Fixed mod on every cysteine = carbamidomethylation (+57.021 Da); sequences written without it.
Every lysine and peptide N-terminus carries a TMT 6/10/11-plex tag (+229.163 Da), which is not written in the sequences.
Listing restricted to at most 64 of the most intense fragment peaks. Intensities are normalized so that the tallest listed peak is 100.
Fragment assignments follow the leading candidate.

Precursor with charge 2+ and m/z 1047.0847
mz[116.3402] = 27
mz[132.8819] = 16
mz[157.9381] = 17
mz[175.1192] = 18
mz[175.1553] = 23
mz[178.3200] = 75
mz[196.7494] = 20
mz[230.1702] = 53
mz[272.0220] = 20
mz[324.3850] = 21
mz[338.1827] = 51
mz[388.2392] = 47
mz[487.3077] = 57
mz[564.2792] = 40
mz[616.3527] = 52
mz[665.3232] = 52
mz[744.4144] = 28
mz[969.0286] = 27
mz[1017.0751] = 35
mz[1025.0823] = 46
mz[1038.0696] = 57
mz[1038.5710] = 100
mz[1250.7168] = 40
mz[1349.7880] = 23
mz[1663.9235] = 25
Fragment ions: y1 (175.12), y2 (338.18), y4 (564.28), y5 (665.32), b2 (388.24), b3 (487.31), b4 (616.35), b5 (744.41), prec-H2O²⁺ (1038.07), prec-NH3²⁺ (1038.57), cleaved tag (230.17)
Peptide matches:
1. SAVEQVVKETPEYR | very strong, 99%
Modified residues: only the fixed ones
Chemical formula: C87[13C]8H155N21[15N]2O29
Monoisotopic mass: 2092.1570 Da
Matched intensity: 57%
Bond coverage: 8 of 13
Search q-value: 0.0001
Protein's organism: Homo sapiens
Order not fixed by the main ion series: S1-A2, V6-E9, P11-E12

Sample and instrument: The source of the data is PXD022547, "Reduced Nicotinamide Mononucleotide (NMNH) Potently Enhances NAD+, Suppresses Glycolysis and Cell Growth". Taxonomy: Homo sapiens. Sample details: material: cultured cells. Proteolytic enzyme: trypsin. Fragmentation was carried out by HCD, with Orbitrap Fusion Lumos as the instrument.